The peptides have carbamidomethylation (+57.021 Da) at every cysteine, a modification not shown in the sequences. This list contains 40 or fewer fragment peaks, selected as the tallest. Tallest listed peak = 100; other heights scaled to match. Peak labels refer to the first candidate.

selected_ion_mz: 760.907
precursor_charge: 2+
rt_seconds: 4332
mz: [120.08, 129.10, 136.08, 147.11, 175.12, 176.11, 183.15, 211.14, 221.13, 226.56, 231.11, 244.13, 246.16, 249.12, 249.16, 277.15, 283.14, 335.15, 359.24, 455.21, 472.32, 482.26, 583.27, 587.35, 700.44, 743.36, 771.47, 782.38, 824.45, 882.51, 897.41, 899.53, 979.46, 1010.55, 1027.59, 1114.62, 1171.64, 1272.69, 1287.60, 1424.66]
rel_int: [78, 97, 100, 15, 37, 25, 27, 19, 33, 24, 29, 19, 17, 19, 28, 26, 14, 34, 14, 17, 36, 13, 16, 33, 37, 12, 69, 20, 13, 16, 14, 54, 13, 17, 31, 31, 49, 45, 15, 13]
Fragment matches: 175.12 [y1+]; 246.16 [y2+]; 359.24 [y3+]; 472.32 [y4+]; 587.35 [y5+]; 700.44 [y6+]; 771.47 [y7+]; 899.53 [y8+]; 1027.59 [y9+]; 1114.62 [y10+]; 1171.64 [y11+]; 1272.69 [y12+]; 249.12 [b2+]; 882.51 [y8-NH3+]; 1010.55 [y9-NH3+]; 231.11 [b2-H2O+]; 221.13 [a2+]; 120.08 [Imm-F]
Top candidate: FTTGSQQALDLLAR
Match confidence: 99%
PTMs: none
Elemental formula: C66H109N19O22
Calculated mass: 1519.7995 Da
Explained intensity: 53%
Source protein: Transcriptional regulator with HTH domain and aminotransferase domain (Ferpe_0343, H9UAE1)
Residues: 100-113
Organism: Fervidobacterium pennivorans
Neutral mass: 1519.799 Da
Termini: one end was not made by the enzyme
Order taken from the database: F1-T2

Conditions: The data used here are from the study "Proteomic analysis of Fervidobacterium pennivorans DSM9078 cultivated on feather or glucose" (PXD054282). Species: Fervidobacterium pennivorans DSM 9078. Sample conditions: strain: DSM 9078; genome: CP003260. For digestion, trypsin was used. The peptides were measured on Orbitrap Exploris 480.